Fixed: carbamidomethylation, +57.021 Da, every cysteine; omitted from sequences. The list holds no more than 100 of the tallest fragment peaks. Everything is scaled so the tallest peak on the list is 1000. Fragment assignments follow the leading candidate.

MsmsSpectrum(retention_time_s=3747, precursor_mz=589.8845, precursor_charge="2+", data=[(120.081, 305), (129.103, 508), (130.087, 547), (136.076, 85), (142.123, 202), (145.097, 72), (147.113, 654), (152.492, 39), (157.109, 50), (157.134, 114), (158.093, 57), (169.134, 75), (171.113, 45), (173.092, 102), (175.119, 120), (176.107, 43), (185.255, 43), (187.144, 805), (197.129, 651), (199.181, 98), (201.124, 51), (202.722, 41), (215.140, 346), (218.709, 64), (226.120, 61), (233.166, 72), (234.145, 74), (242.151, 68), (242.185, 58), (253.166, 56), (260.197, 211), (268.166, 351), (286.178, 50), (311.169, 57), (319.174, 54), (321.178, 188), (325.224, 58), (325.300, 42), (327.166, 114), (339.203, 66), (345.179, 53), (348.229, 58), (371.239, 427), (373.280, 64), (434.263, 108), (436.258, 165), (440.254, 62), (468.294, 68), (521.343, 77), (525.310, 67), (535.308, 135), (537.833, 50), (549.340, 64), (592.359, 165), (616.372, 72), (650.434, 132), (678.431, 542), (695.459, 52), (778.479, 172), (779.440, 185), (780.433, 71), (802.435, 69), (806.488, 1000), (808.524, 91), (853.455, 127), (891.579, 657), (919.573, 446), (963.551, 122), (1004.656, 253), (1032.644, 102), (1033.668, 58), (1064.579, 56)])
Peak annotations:
y1-H2O 129.103
y1-NH3 130.087
y1 147.113
a2 187.144
b2-H2O 197.129
b2 215.140
LQ internal 242.151
y2-H2O 242.185
y2 260.197
PLQ internal 339.203
b3 371.239
y3 373.280
PPLQ internal 436.258
b4 468.294
PPLQL internal 549.340
a6 650.434
b6 678.431
b7 806.488
y7 808.524
a8 891.579
b8 919.573
a9 1004.656
b9 1032.644
Assignment: TIRPPLQLIK - 0.99
Monoisotopic mass: 1177.7547 Da
Error: -0.2 ppm
Share of listed intensity explained: 64%
Protein match: Phosphate acetyltransferase (pta, B4EZE0)
Taxon: Proteus mirabilis
Measured neutral mass: 1177.754 Da
Peptide ends: one end was not made by the enzyme

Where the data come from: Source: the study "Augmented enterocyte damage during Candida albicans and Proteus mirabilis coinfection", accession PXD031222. Species listed for the study: Candida albicans and Proteus mirabilis HI4320. The sample was digested using trypsin. Measured on Q Exactive HF.